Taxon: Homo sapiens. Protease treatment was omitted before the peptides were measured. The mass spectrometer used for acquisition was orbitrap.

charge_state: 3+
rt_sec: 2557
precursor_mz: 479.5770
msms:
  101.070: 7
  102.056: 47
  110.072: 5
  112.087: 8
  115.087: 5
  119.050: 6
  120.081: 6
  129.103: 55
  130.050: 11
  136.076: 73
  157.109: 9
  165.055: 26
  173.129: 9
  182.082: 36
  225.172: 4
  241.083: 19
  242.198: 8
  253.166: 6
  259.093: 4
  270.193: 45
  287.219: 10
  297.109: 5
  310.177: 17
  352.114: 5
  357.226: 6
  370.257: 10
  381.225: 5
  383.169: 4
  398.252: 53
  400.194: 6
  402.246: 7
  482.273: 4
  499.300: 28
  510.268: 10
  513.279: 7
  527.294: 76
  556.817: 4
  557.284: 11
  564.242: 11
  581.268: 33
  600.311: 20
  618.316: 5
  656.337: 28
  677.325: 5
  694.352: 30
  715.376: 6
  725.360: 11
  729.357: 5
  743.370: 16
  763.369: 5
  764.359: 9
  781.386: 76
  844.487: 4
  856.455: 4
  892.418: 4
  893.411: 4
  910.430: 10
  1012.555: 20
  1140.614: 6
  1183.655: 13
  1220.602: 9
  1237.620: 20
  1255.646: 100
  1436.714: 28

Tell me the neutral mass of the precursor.
1435.709 Da, found by subtracting 1.00728 from the m/z and multiplying the difference by 3.

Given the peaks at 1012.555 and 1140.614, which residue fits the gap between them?
The gap is 128.059, which matches glutamine (Q), residue mass 128.059.

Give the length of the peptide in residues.
11 amino acid residues.

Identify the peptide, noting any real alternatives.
{"RLQEESLRQDY": "very strong, 99%"}

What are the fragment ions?
- 101.07: Imm-Q
- 102.06: Imm-E
- 112.09: Imm-R-NH3
- 136.08: Imm-Y
- 182.08: y1
- 241.08: internal EE-H2O
- 242.20: a2
- 253.17: b2-NH3
- 259.09: internal EE
- 270.19: b2
- 297.11: y2
- 357.23: internal SLR
- 370.26: a3
- 381.23: b3-NH3
- 398.25: b3
- 400.19: internal RQD
- 499.30: a4
- 510.27: b4-NH3
- 513.28: internal LRQD
- 527.29: b4
- 564.24: y4-NH3
- 581.27: y4
- 656.34: b5
- 677.33: y5-NH3
- 694.35: y5
- 715.38: a6
- 725.36: b6-H2O
- 743.37: b6
- 763.37: y6-H2O
- 764.36: y6-NH3
- 781.39: y6
- 856.46: b7
- 892.42: y7-H2O
- 910.43: y7
- 1012.56: b8
- 1140.61: b9
- 1237.62: b10-H2O
- 1255.65: b10
- 1436.71: parent

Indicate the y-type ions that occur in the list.
y1, y2, y4, y5, y6 and y7.